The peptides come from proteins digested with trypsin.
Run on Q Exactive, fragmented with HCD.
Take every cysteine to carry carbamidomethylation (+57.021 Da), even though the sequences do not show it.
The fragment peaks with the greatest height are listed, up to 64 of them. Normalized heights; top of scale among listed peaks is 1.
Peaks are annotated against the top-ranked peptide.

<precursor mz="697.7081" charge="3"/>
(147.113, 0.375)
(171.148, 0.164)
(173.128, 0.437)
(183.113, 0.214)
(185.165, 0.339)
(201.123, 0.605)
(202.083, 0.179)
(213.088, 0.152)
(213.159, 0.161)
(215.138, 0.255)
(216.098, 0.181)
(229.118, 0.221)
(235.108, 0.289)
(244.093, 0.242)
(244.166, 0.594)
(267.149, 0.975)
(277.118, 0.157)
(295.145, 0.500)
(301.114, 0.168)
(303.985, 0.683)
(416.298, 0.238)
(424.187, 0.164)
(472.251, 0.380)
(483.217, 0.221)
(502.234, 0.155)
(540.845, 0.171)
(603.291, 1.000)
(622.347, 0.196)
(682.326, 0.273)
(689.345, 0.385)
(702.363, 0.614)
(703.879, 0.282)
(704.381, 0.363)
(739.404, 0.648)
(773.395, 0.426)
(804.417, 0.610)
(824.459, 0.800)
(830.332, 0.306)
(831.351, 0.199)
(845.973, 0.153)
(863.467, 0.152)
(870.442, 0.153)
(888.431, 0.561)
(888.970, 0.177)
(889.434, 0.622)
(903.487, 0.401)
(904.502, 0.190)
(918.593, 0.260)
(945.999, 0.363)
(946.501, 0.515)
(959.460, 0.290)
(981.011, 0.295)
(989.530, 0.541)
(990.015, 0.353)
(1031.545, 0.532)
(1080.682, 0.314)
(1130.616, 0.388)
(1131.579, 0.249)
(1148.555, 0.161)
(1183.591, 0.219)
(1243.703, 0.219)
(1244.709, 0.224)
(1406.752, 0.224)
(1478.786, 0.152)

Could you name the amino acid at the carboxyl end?
Lysine, written K.

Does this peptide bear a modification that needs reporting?
No, none to report.

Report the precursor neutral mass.
2090.102 Da, from (m/z − 1.00728) × 3.

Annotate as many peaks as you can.
147.11,y1
173.13,a2
183.11,b2-H2O
201.12,b2
301.11,internal NEG
416.30,y3
483.22,b5-H2O
622.35,y11++
703.88,y12++
704.38,y12++ 13C
739.40,y13++
804.42,y7
824.46,y15++
888.97,y16++
903.49,y8
946.00,y17++
946.50,y17++ 13C
981.01,y18-NH3++
989.53,y18++
1031.55,y9
1130.62,y10
1243.70,y11
1244.71,y11 13C
1406.75,y12

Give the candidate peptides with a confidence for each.
ISNEGIAYLVQVSEGDLRK
Certainty: confident

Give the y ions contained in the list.
y1, y3, y7, y8, y9, y10, y11, y12, y13, y15, y16, y17 and y18.

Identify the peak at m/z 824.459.
Ion: y15++. m/z: 824.459. Corresponds to the last 15 residues (GIAYLVQVSEGDLRK), charge 2+.